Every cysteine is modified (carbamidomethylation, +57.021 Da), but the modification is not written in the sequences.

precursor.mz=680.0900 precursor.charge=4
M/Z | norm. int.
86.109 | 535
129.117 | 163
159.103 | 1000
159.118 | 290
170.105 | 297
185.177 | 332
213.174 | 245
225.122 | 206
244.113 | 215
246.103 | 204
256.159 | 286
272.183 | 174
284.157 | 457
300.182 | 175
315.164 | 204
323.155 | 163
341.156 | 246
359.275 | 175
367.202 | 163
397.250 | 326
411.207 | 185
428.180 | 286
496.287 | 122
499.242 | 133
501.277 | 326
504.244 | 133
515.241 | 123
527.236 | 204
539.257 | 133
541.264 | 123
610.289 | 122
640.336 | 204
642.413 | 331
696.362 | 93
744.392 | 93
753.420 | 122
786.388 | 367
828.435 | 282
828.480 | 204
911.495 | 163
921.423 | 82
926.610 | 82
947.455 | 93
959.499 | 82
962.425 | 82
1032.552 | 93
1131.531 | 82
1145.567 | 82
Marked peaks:
  359.275 y3+ +IVK
  642.413 y5+ +PW
  828.480 y7+ +GE
  959.499 y8+ +M
  1145.567 y9+ +W
  300.182 b3+ +IVS
  640.336 b7-H2O+
  753.420 b8-H2O+
Suggested sequence: IVSADATIWQM(+15.99)PGWWMGEPWIVK, probability 0.85
Modifications: oxidation on M11; Chemical formula: C129H185N29O32S2; Calculated mass: 2716.3182 Da; Precursor neutral mass: 2716.331 Da; Order not shown by the fragments: I1-S3, A4-W14, G17-E18, P19-W20, I21-K23

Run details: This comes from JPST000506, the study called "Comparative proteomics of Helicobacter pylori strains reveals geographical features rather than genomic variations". Recorded for this sample: organism: Helicobacter pylori. The protein sample was treated with trypsin for digestion.